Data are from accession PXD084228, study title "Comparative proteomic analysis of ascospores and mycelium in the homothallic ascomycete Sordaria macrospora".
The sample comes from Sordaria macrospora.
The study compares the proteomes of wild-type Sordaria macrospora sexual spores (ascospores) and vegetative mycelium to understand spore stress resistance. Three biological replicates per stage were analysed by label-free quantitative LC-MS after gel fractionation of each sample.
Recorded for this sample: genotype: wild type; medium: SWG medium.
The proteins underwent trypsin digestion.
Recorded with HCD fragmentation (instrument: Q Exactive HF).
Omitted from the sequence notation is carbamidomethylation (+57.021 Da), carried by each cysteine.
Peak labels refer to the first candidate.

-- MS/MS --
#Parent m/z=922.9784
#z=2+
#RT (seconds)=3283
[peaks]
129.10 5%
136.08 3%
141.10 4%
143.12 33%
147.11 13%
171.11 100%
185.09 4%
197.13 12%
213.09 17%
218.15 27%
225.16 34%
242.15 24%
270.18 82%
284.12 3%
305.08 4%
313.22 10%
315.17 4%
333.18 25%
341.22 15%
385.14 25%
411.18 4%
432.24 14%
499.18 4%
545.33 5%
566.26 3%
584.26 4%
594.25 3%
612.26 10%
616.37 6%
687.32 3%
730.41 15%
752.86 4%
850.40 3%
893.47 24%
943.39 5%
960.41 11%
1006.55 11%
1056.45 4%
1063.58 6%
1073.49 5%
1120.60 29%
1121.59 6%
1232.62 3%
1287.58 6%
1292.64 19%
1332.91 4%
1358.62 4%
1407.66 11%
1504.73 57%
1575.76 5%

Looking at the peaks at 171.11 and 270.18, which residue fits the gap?
Between the peaks lies a gap of 99.07, matching valine (V), for which the residue mass is 99.07.

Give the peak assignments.
129.10 (y1-H2O); 136.08 (immonium Y); 143.12 (a2); 147.11 (y1); 171.11 (b2); 185.09 (int PD-CO); 213.09 (int PD); 218.15 (y2); 242.15 (int AVA); 270.18 (b3); 284.12 (int APD); 313.22 (a4); 315.17 (y3-H2O); 333.18 (y3); 341.22 (b4); 385.14 (int PDGN(deam)); 432.24 (y4); 499.18 (int PDGN(deam)GG); 545.33 (y5); 616.37 (y6); 730.41 (y7); 752.86 (y15^2); 893.47 (y8); 1006.55 (y9); 1063.58 (y10); 1120.60 (y11); 1292.64 (y13); 1407.66 (y14); 1504.73 (y15); 1575.76 (y16)

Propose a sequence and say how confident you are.
VAVAPDGN(deam)GGIYNALVDAK
Confidence in the match: 95%

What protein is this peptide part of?
UDP-N-acetylglucosamine diphosphorylase (SMACR_12608, A0A8S9A7S6), residues 225 to 243.

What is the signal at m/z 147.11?
It is y1 at m/z 147.11: the last residue (K), charge 1+.